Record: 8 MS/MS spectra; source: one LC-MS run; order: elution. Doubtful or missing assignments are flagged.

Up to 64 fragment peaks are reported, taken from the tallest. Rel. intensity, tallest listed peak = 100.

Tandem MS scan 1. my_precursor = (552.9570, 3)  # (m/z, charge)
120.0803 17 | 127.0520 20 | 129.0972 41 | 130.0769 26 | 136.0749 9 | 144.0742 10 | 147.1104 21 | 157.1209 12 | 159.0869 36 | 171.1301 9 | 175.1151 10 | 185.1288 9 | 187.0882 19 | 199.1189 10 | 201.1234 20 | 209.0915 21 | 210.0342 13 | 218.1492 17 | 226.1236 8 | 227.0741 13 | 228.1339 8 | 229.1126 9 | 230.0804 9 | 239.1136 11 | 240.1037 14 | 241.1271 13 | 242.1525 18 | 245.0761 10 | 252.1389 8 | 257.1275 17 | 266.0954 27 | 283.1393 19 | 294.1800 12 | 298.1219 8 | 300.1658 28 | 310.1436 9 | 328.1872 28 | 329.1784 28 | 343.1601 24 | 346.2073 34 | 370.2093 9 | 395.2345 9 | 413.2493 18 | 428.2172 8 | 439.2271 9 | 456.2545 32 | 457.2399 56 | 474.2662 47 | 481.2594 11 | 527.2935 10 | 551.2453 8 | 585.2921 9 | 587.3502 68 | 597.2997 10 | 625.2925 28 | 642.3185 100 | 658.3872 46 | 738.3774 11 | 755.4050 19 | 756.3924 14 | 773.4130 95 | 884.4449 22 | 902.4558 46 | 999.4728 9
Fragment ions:
m/z 147.1104: y(1)
m/z 218.1492: y(2)
m/z 346.2073: y(3)
m/z 474.2662: y(4)
m/z 587.3502: y(5)
m/z 294.1800: y(5)^2+
m/z 658.3872: y(6)
m/z 773.4130: y(7)
m/z 902.4558: y(8)
m/z 300.1658: b(2)
m/z 413.2493: b(3)
m/z 527.2935: b(4)
m/z 642.3185: b(5)
m/z 755.4050: b(6)
m/z 884.4449: b(7)
m/z 999.4728: b(8)
m/z 201.1234: y(2)-17
m/z 329.1784: y(3)-17
m/z 456.2545: y(4)-18
m/z 457.2399: y(4)-17
m/z 756.3924: y(7)-17
m/z 283.1393: b(2)-17
m/z 395.2345: b(3)-18
m/z 625.2925: b(5)-17
m/z 738.3774: b(6)-17
m/z 144.0742: a(1)
m/z 185.1288: int(AL)
m/z 228.1339: int(LN)
m/z 245.0761: int(ED)
m/z 343.1601: int(LND)
m/z 370.2093: int(LQQ)
Possible identities:
#1 (+57.02)-NKLNDLEDALQQAK (outside chance, 35%)
#2 NK(+57.02)LNDLEDALQQAK (outside chance, 35%)
The peaks do not settle the modification site.
Measured neutral mass: 1655.849 Da

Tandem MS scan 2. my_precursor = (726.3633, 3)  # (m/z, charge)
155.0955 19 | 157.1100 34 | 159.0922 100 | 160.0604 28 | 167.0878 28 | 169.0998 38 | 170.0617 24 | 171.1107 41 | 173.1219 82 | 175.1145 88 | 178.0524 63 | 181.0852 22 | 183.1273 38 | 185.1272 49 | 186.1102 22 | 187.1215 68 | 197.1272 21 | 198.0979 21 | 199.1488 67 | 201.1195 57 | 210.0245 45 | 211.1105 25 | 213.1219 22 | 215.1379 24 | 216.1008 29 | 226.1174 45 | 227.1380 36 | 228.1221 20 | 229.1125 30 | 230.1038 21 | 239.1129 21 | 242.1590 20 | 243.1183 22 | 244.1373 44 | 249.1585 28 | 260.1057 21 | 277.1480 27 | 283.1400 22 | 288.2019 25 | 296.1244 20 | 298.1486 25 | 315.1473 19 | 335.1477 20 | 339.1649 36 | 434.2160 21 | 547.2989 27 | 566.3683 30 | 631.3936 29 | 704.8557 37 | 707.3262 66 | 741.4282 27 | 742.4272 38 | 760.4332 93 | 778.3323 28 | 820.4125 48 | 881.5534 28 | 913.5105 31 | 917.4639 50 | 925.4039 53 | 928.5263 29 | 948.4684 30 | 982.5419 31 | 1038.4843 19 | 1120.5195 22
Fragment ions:
m/z 335.1477: y(2)
m/z 434.2160: y(3)
m/z 547.2989: y(4)
m/z 707.3262: y(5)
m/z 820.4125: y(6)
m/z 948.4684: y(8)
m/z 1120.5195: y(10)
m/z 631.3936: b(5)
m/z 760.4332: b(6)
m/z 928.5263: b(8)
m/z 742.4272: b(6)-18
Possible identities:
#1 RYLVVEPAEGDGALC(+57.02)LVC(+57.02)R (secure, 99%)
Monoisotopic mass: 2176.0769 Da
Cleavages seen: 10 of 18
Protein match: EPM2A-interacting protein 1 (Epm2aip1, Q8VEH5)
Location: 25-43
Measured neutral mass: 2176.068 Da
Cleavage: one end was not made by the enzyme

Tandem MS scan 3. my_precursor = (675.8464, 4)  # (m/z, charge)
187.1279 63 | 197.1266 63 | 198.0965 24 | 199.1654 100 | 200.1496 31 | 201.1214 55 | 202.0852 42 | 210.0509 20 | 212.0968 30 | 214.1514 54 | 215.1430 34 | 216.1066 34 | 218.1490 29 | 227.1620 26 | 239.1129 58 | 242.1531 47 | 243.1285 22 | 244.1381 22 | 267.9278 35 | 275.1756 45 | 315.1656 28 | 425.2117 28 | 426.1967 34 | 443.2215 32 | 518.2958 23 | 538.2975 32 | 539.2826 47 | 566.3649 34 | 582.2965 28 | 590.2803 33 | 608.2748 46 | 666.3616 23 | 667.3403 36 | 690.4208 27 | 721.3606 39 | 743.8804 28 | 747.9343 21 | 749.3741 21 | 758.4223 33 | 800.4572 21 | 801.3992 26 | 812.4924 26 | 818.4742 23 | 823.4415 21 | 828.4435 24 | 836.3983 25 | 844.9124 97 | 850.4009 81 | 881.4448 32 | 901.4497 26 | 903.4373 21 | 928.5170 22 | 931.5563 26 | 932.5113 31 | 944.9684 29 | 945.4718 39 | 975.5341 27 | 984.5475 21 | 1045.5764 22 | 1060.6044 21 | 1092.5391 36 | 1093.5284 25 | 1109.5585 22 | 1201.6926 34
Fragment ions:
m/z 218.1490: y(2)
m/z 518.2958: y(4)
m/z 743.8804: y(13)^2+
m/z 801.3992: y(14)^2+
m/z 844.9124: y(15)^2+
m/z 901.4497: y(16)^2+
m/z 944.9684: y(17)^2+
m/z 242.1531: b(2)
m/z 443.2215: b(4)
m/z 201.1214: y(2)-17
m/z 836.3983: y(15)-17^2+
m/z 425.2117: b(4)-18
m/z 426.1967: b(4)-17
m/z 538.2975: b(5)-18
m/z 539.2826: b(5)-17
m/z 666.3616: b(6)-18
m/z 667.3403: b(6)-17
m/z 881.4448: b(8)-18
m/z 214.1514: a(2)
m/z 315.1656: int(ISN)
m/z 945.4718: y(17)^2+ isotope
Possible identities:
#1 QISNLQQSISDAEQRGENALKD(+57.02)AK (outside chance, 15%)
#2 QISNLQQSISDAEQRGENALK(+57.02)DAK (outside chance, 15%)
The peaks do not settle the modification site.
Measured neutral mass: 2699.356 Da

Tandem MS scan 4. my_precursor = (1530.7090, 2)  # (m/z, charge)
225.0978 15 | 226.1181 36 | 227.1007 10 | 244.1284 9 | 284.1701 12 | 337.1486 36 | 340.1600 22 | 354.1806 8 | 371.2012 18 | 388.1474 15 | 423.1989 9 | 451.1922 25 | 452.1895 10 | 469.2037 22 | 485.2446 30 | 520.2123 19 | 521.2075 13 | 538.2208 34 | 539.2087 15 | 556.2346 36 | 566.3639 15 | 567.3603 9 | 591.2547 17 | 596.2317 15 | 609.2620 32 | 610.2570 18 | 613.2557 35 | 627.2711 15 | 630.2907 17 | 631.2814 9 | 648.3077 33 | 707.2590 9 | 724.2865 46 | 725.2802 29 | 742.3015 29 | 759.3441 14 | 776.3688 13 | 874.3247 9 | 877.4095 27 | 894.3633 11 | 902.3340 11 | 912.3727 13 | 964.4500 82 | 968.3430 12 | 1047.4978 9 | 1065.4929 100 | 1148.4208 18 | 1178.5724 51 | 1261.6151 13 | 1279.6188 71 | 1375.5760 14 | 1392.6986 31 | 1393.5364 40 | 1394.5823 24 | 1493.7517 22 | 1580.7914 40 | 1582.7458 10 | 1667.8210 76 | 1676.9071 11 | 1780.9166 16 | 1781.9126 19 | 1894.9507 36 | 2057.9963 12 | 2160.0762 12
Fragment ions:
m/z 284.1701: y(2)
m/z 371.2012: y(3)
m/z 485.2446: y(4)
m/z 648.3077: y(5)
m/z 776.3688: y(6)
m/z 877.4095: y(7)
m/z 964.4500: y(8)
m/z 1065.4929: y(9)
m/z 1178.5724: y(10)
m/z 1279.6188: y(11)
m/z 1392.6986: y(12)
m/z 1493.7517: y(13)
m/z 1580.7914: y(14)
m/z 1667.8210: y(15)
m/z 1780.9166: y(16)
m/z 1894.9507: y(17)
m/z 2057.9963: y(18)
m/z 227.1007: b(2)
m/z 469.2037: b(4)
m/z 556.2346: b(5)
m/z 627.2711: b(6)
m/z 742.3015: b(7)
m/z 902.3340: b(8)
m/z 354.1806: y(3)-17
m/z 630.2907: y(5)-18
m/z 631.2814: y(5)-17
m/z 759.3441: y(6)-17
m/z 1047.4978: y(9)-18
m/z 1261.6151: y(11)-18
m/z 337.1486: b(3)-18
m/z 451.1922: b(4)-18
m/z 538.2208: b(5)-18
m/z 539.2087: b(5)-17
m/z 609.2620: b(6)-18
m/z 610.2570: b(6)-17
m/z 724.2865: b(7)-18
m/z 725.2802: b(7)-17
m/z 1148.4208: b(10)-18
m/z 1375.5760: b(12)-18
m/z 225.0978: int(SH)
m/z 226.1181: int(PQ)
m/z 340.1600: int(PQN)
m/z 388.1474: int(NSAD)
m/z 613.2557: int(PQNSAD)
m/z 1781.9126: y(16) isotope
Possible identities:
#1 (+27.99)-TPQNSADC(+57.02)TYNLSSTLTLTSTQYNSHK (favoured, 80%)
#2 T(+27.99)PQNSADC(+57.02)TYNLSSTLTLTSTQYNSHK (outside chance, 10%)
The peaks do not settle the modification site.
Measured neutral mass: 3059.403 Da

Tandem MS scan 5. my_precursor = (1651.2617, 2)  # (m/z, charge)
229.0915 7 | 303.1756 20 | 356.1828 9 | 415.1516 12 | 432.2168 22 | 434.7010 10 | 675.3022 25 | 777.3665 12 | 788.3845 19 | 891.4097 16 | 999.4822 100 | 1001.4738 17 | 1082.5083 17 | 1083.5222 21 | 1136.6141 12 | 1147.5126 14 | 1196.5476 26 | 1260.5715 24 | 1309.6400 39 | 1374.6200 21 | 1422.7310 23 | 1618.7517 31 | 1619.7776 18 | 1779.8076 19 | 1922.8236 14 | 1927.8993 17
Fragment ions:
m/z 303.1756: y(2)
m/z 432.2168: y(3)
m/z 675.3022: y(5)
m/z 788.3845: y(6)
m/z 999.4822: y(8)
m/z 1779.8076: y(14)
m/z 415.1516: b(4)
m/z 1082.5083: y(9)-64
m/z 229.0915: int(NN)
Possible identities:
#1 ADNNFNKEQQNAFYEILN(+0.98)M(+15.99)PNLNEEQR selected as M+1 (uncertain, 45%)
#2 ADNNFNKEQQNAFYEILNM(+15.99)PNLNEEQR selected as M+2 (outside chance, 25%)
#3 ADNNFNKEQQNAFYEILNM(+15.99)PN(+0.98)LNEEQR selected as M+1 (outside chance, 10%)
Either deamidation, or the instrument picked a heavier isotope.
Protein match: Immunoglobulin G-binding protein A (spa, P38507)
Location: 154-180
Measured neutral mass: 3300.509 Da (M+1 peak)

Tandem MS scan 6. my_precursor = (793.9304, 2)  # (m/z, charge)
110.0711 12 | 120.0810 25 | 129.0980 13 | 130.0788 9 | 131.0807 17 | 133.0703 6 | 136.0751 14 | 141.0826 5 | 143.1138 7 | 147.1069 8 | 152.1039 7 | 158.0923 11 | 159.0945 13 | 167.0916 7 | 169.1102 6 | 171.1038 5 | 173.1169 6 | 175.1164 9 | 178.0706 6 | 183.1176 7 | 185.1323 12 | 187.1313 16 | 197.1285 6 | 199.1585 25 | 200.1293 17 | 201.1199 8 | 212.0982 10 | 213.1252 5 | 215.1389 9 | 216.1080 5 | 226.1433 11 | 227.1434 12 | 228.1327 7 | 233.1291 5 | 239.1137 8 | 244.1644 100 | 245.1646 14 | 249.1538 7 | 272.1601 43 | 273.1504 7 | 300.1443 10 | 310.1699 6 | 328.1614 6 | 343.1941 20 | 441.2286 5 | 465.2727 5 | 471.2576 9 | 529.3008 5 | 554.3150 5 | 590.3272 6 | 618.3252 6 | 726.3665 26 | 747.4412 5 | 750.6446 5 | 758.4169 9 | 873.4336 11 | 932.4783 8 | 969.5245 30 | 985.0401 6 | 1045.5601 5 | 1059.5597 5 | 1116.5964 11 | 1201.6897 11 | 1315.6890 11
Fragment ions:
m/z 244.1644: y(2)
m/z 529.3008: y(5)
m/z 969.5245: y(9)
m/z 1116.5964: y(10)
m/z 1315.6890: y(12)
m/z 272.1601: b(2)
m/z 343.1941: b(3)
m/z 471.2576: b(4)
m/z 618.3252: b(5)
m/z 227.1434: y(2)-17
m/z 131.0807: a(1)
m/z 590.3272: a(5)
m/z 554.3150: int(PETLL)
m/z 120.0810: F immonium
Possible identities:
#1 (+57.02)-TLAQFPETLLGDPK (outside chance, 35%)
Measured neutral mass: 1585.846 Da

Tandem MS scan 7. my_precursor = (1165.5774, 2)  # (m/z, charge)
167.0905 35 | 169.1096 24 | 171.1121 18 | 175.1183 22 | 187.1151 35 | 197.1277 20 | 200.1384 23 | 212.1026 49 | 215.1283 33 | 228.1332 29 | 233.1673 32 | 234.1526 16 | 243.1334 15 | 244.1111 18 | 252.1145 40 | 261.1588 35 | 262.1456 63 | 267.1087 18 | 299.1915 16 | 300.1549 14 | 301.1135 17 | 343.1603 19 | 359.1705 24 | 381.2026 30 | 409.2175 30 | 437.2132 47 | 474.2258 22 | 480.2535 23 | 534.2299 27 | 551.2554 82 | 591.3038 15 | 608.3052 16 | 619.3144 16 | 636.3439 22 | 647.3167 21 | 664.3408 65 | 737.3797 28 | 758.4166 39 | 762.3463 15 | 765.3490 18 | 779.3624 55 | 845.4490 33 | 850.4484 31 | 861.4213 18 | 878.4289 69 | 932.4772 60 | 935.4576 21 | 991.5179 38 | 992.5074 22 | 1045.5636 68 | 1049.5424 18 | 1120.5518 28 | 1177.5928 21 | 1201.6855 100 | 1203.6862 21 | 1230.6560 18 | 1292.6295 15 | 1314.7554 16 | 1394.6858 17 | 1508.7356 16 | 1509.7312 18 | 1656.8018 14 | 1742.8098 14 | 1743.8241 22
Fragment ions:
m/z 737.3797: y(6)
m/z 1049.5424: y(9)
m/z 647.3167: y(11)^2+
m/z 1394.6858: y(12)
m/z 1509.7312: y(13)
m/z 1656.8018: y(14)
m/z 1743.8241: y(15)
m/z 261.1588: b(2)
m/z 591.3038: y(5)-17
m/z 233.1673: a(2)
Possible identities:
#1 LFVGGLSFDTN(+0.98)EQALEQVFSK (outside chance, 35%)
#2 LFVGGLSFDTNEQ(+0.98)ALEQVFSK (outside chance, 20%)
The peaks do not settle the modification site.
Measured neutral mass: 2329.140 Da

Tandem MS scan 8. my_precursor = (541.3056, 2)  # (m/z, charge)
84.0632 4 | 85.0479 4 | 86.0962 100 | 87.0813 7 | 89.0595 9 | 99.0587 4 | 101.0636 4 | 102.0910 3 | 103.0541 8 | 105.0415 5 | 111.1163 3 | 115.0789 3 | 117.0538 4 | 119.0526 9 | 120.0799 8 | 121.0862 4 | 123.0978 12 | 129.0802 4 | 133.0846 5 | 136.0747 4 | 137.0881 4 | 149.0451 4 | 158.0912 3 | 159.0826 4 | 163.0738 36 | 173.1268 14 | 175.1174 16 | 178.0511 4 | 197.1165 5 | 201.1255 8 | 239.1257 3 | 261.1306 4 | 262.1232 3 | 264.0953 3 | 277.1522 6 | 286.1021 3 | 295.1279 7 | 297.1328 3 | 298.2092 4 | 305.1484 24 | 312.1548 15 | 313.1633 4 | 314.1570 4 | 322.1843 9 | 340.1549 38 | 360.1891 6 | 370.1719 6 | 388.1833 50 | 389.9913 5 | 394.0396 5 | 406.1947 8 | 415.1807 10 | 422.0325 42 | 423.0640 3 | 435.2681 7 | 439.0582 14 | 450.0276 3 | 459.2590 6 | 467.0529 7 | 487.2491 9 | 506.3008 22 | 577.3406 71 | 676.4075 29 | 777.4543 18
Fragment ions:
m/z 175.1174: y(1)
m/z 322.1843: y(2)
m/z 435.2681: y(3)
m/z 506.3008: y(4)
m/z 577.3406: y(5)
m/z 676.4075: y(6)
m/z 777.4543: y(7)
m/z 305.1484: b(2)
m/z 406.1947: b(3)
m/z 158.0912: y(1)-17
m/z 388.1833: b(3)-18
m/z 487.2491: b(4)-18
m/z 277.1522: a(2)
m/z 86.0962: L/I immonium
m/z 120.0799: F immonium
m/z 136.0747: Y immonium
Possible identities:
#1 (+27.99)-YLTVAAIFR (probable, 85%)
Monoisotopic mass: 1080.5968 Da
Cleavages seen: 7 of 8
Measured neutral mass: 1080.597 Da

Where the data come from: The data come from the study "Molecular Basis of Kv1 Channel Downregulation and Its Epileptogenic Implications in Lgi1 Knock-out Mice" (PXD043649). Species: Mus musculus. Sample details: extract: anti-Kv1.2 immunoprecipitate (CHAPS-solubilised). The peptides come from proteins digested with trypsin. MS instrument: Q Exactive.